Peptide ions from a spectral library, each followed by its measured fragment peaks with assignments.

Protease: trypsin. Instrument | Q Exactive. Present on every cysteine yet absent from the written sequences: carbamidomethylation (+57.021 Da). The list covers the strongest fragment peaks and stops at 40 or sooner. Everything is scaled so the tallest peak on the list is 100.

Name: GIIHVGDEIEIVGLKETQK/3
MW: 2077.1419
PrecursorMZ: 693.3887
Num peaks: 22
143.117 24 a2
147.112 17 y1
171.112 14 b2
175.118 17
215.138 7
421.253 28 b4
451.768 16 y8++
520.322 32 b5
598.988 31 y16+++
599.321 47 y16+++ isotope
779.915 28 y14++
780.421 30 y14++ isotope
803.461 96 y7
821.411 50 b8
829.450 25 y15++
897.980 9 y16++
898.479 27
902.526 60 y8
934.496 19 b9
1015.607 8 y9
1063.536 100 b10
1176.623 17 b11
ID confidence: confident